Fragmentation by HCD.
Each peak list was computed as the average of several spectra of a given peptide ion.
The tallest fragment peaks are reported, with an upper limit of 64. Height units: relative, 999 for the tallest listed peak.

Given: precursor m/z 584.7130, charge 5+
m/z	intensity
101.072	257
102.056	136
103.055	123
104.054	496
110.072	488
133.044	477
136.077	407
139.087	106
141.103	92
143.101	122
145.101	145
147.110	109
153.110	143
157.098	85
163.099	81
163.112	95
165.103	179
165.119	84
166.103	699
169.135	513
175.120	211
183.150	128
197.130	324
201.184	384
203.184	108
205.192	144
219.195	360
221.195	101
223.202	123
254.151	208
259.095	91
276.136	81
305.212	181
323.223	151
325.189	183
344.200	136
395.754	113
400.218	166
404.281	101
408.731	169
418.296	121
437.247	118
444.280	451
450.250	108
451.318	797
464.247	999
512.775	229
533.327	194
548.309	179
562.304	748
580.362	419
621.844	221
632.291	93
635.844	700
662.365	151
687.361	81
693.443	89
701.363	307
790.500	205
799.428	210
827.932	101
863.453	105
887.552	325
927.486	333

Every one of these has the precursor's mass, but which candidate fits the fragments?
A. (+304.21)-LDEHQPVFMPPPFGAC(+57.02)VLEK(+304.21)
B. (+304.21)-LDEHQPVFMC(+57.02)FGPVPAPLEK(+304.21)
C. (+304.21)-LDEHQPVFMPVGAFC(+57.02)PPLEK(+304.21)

C fits best.

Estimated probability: 0.99
Identified fragments: 101.072 imm Q; 102.056 imm E; 104.054 imm M; 110.072 imm H; 133.044 imm C(cam); 157.098 internal-VG; 169.135 internal-PV-28; 197.130 internal-PV; 254.151 internal-PVG; 276.136 internal-GAF; 305.212 intact tag; 325.189 internal-QPV; 344.200 internal-PVF; 395.754 y4^2+; 400.218 b4^2+; 418.296 b1; 437.247 internal-PPLE; 444.280 y5^2+; 451.318 y1; 464.247 b5^2+; 512.775 b6^2+; 533.327 b2; 562.304 b7^2+; 580.362 y2; 632.291 internal-PVGAFC(+57.02); 635.844 b8^2+; 662.365 b3; 693.443 y3; 701.363 b9^2+; 790.500 y4; 799.428 b4; 827.932 b12^2+; 863.453 b13^2+; 887.552 y5; 927.486 b5